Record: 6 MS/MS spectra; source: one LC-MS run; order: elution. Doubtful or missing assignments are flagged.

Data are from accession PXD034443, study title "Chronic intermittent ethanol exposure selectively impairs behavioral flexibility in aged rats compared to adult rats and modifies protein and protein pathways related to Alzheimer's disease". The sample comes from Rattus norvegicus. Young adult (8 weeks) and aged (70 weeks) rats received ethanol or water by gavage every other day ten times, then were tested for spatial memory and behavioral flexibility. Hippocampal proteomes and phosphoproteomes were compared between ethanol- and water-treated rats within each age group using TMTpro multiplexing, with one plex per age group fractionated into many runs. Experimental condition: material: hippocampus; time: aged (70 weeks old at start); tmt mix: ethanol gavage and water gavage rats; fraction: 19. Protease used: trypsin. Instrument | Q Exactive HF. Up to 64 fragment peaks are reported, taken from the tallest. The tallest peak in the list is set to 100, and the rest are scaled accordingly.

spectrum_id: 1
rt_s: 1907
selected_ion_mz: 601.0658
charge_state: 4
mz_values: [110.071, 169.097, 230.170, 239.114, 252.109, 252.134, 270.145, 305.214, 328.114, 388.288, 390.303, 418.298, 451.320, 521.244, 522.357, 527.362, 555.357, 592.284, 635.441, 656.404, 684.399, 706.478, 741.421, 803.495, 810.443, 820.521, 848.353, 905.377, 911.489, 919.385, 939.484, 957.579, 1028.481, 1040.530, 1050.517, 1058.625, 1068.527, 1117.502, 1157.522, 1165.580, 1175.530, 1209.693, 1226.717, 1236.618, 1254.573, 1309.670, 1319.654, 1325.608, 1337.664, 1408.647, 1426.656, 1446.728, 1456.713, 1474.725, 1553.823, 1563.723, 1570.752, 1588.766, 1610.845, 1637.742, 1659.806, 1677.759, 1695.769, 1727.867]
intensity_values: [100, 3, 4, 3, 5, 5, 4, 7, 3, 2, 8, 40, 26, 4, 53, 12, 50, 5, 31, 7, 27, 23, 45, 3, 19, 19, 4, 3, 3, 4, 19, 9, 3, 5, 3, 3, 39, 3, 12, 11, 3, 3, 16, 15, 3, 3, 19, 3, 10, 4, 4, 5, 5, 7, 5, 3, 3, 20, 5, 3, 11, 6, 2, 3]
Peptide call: none found
Neutral mass: 2400.234 Da

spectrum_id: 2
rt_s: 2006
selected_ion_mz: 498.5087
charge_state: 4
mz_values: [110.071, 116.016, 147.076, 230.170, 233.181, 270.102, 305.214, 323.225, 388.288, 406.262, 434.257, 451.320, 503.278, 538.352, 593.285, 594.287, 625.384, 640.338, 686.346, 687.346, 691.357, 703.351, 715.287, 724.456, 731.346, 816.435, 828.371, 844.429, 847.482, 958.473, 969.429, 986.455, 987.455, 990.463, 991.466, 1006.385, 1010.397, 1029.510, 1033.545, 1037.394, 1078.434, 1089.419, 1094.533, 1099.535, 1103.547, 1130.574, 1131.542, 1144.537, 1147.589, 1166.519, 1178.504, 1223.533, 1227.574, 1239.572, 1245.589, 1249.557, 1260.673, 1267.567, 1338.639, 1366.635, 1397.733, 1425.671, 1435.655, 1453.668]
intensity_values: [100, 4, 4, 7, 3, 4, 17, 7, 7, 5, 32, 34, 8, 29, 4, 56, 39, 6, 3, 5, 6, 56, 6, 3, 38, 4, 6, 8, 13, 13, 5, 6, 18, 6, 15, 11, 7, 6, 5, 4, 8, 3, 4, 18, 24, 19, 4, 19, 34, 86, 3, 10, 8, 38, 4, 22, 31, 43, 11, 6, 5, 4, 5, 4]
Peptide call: [TMTpro]-EC[Carbamidomethyl]HLNADTVSSK[TMTpro] plus a sodium ion in place of a proton (+21.982 Da), site not determined, good
Neutral mass: 1990.006 Da
Explained peaks:
* 110.071 = H immonium
* 1166.519 = b7
* 594.287 = b2
* 703.351 = a3
* 1267.567 = b8
* 625.384 = y3
* 731.346 = b3
* 1239.572 = a8
* 1147.589 = y8
* 451.320 = y1
* 434.257 = b1
* 1260.673 = y9
* 538.352 = y2
* 1249.557 = b8-H2O
* 305.214 = whole tag
* 958.473 = b5
* 1338.639 = a9
* 844.429 = b4
* 1029.510 = b6
* 1366.635 = b9
* 406.262 = a1
* 1397.733 = y10
* 1033.545 = y7
* 1435.655 = b10-H2O
* 816.435 = a4
* 1425.671 = a10
* 1453.668 = b10
* 724.456 = y4

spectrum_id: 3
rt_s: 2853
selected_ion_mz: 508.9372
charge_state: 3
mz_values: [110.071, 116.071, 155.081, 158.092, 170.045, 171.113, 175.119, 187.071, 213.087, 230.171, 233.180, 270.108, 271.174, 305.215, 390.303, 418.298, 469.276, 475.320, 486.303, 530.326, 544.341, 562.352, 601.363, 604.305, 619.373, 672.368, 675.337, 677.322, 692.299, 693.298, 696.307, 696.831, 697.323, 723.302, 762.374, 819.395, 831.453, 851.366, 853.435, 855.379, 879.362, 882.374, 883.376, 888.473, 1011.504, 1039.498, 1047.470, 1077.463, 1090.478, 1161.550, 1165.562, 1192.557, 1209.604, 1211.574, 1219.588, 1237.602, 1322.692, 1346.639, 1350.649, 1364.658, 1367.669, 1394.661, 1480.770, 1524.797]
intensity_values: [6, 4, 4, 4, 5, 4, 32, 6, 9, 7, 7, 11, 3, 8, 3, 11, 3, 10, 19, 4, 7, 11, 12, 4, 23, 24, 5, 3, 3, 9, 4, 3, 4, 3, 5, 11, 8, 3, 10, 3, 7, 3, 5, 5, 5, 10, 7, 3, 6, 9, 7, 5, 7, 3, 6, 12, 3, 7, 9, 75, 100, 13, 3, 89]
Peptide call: [TMTpro]-LGSGPDGEPTIR, carrying a sodium ion in place of a proton (+21.982 Da) at an undetermined site, good
Neutral mass: 1523.790 Da
Explained peaks:
* 1524.797 = parent
* 175.119 = y1
* 619.373 = b4
* 486.303 = y4
* 1237.602 = b10
* 601.363 = b4-H2O
* 418.298 = b1
* 270.108 = int(GPD)
* 562.352 = b3
* 1039.498 = b8
* 475.320 = b2
* 831.453 = b6
* 305.215 = whole tag
* 1209.604 = a10
* 544.341 = b3-H2O
* 1090.478 = y11-NH3
* 1219.588 = b10-H2O
* 1011.504 = a8
* 888.473 = b7
* 158.092 = y1-NH3
* 390.303 = a1
* 271.174 = y2-NH3
* 469.276 = y4-NH3
* 677.322 = y6-NH3

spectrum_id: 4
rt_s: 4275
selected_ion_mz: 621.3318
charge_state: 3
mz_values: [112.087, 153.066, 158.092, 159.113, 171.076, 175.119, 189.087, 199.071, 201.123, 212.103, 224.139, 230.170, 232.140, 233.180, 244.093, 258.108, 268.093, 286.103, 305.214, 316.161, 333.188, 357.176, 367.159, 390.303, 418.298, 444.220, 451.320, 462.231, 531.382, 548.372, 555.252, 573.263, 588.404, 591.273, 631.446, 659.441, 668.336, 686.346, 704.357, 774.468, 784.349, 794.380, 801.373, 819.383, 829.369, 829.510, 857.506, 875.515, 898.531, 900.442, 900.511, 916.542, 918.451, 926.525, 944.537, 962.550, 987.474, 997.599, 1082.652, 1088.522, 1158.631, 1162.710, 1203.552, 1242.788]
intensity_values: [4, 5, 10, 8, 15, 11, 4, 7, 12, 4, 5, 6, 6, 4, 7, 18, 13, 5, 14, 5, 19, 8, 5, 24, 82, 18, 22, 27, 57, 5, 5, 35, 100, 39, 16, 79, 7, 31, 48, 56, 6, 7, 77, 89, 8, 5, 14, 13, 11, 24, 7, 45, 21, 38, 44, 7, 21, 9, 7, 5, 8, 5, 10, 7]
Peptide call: [TMTpro]-ILGADTSVD[Dehydrated]LEETGR, tentative; alternatively [TMTpro]-ILGADTS[Dehydrated]VDLEETGR, speculative; alternatively [TMTpro]-ILGADTSVDLE[Dehydrated]ETGR, speculative
Localization is not certain.
Neutral mass: 1860.974 Da
Explained peaks for the first candidate:
* 588.404 = b3
* 418.298 = b1
* 659.441 = b4
* 801.373 = y7
* 531.382 = b2
* 774.468 = b5
* 704.357 = y6
* 944.537 = b7-H2O
* 591.273 = y5
* 573.263 = y5-H2O
* 686.346 = y6-H2O
* 462.231 = y4
* 900.442 = y8
* 390.303 = a1
* 987.474 = y9
* 333.188 = y3
* 444.220 = y4-H2O
* 631.446 = a4
* 171.076 = int(TS-H2O)
* 305.214 = whole tag
* 857.506 = b6-H2O
* 875.515 = b6
* 175.119 = y1
* 158.092 = y1-NH3
* 1203.552 = y11
* 1158.631 = b9
* 357.176 = int(LGAD)
* 962.550 = b7
* 244.093 = int(GAD)
* 784.349 = y7-NH3
* 232.140 = y2
* 1088.522 = y10
* 316.161 = y3-NH3
* 112.087 = R-NH3 immonium
* 189.087 = int(TS)

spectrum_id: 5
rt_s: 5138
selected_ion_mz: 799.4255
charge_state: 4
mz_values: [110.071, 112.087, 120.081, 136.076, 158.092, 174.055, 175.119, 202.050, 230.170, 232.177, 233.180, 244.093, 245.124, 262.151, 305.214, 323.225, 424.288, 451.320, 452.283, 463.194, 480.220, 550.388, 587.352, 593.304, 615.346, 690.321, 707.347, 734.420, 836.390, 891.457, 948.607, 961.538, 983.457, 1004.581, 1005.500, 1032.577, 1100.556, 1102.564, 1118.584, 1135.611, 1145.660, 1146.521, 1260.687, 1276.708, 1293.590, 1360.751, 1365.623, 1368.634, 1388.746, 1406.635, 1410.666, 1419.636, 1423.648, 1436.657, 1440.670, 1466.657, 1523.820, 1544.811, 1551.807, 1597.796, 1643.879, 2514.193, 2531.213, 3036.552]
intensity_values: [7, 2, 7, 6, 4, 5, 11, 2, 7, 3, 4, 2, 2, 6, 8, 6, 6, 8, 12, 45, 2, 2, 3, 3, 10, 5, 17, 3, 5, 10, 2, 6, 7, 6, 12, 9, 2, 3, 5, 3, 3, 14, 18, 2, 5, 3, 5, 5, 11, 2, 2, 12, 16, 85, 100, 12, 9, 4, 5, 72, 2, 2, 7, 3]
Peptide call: [TMTpro]-RAEVSNAIDQYVTGTIGEGEDLVK[TMTpro] + a sodium ion in place of a proton (+21.982 Da) (site open), tentative
Neutral mass: 3193.673 Da
Explained peaks:
* 1260.687 = b9
* 1388.746 = b10
* 1523.820 = a11
* 1032.577 = b7
* 305.214 = whole tag
* 451.320 = y1
* 136.076 = Y immonium
* 1004.581 = a7
* 961.538 = b6
* 1551.807 = b11
* 1544.811 = y12
* 1145.660 = b8
* 1360.751 = a10
* 112.087 = R-NH3 immonium
* 2514.193 = b21-H2O
* 550.388 = y2
* 1643.879 = y13

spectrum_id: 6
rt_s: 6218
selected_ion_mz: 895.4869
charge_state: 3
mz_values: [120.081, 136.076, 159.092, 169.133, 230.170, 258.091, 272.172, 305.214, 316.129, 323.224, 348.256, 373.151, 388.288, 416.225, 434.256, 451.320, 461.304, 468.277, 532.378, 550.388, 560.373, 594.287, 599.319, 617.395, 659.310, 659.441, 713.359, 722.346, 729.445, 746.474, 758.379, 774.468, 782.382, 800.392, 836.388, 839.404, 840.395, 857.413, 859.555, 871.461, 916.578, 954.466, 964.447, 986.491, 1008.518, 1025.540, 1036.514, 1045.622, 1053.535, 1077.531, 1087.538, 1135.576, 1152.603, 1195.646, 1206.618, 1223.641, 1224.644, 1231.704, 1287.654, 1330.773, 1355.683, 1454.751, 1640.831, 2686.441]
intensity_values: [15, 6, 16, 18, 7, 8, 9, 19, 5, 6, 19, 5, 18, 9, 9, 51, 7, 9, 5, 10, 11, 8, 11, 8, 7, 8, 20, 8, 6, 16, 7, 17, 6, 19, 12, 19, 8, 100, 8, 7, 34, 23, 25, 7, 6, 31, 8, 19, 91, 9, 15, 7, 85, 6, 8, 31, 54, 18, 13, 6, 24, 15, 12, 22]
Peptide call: [TMTpro]-YMNSGPVVAMVWEGLN[Ammonia-loss]VVK[TMTpro], fair
Neutral mass: 2683.439 Da
Explained peaks:
* 857.413 = b5
* 1053.535 = b7
* 1152.603 = b8
* 451.320 = y1
* 916.578 = y6
* 1223.641 = b9
* 1025.540 = a7
* 954.466 = b6
* 713.359 = b3
* 1045.622 = y7
* 800.392 = b4
* 305.214 = whole tag
* 839.404 = b5-H2O
* 1231.704 = y8
* 159.092 = W immonium
* 746.474 = y4
* 599.319 = b2
* 550.388 = y2
* 468.277 = b1
* 840.395 = b5-NH3
* 1206.618 = b9-NH3
* 859.555 = y5
* 1036.514 = b7-NH3
* 1135.576 = b8-NH3
* 782.382 = b4-H2O
* 136.076 = Y immonium
* 1195.646 = a9
* 1330.773 = y9
* 729.445 = y4-NH3
* 316.129 = int(WE)
* 373.151 = int(WEG)
* 532.378 = y2-H2O